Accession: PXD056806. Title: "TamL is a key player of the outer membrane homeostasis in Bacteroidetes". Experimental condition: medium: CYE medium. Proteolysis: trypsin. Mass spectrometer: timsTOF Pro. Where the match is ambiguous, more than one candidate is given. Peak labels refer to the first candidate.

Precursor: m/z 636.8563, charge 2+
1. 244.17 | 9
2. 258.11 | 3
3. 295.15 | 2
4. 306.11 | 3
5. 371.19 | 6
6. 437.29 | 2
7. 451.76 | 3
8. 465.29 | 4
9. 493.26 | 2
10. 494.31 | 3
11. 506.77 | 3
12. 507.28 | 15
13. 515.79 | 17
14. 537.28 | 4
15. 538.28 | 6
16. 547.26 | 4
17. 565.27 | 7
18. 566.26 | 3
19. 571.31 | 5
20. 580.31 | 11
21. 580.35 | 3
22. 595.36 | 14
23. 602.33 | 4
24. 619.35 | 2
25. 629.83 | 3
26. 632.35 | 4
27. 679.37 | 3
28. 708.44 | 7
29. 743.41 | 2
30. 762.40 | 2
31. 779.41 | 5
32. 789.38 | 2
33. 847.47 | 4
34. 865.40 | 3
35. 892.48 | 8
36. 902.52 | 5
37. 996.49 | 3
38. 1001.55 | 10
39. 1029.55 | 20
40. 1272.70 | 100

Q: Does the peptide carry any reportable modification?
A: No reportable modification.

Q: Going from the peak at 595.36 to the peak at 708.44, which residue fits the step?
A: Taking the difference yields 113.08, in agreement with leucine or isoleucine (L/I), residue mass 113.08.

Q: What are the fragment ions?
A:
244.17 y(2)
494.31 y(4)
595.36 y(5)
708.44 y(6)
902.52 y(8)
451.76 y(8)^2
515.79 y(9)^2
580.31 y(10)^2
371.19 b(3)
565.27 b(5)
779.41 b(7)
892.48 b(8)
1029.55 b(9)
507.28 y(9)-NH3^2
571.31 y(10)-H2O^2
547.26 b(5)-H2O
506.77 b(9)-NH3^2
1001.55 a(9)
1272.70 precursor
258.11 internal EQ
465.29 internal HITL

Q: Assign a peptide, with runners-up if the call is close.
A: IEQGHITLHPK (0.99)

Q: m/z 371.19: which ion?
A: The m/z 371.19 peak is b(3), meaning the first 3 residues (IEQ), charge 1+.

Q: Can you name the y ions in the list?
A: y2, y4, y5, y6, y8, y9 and y10.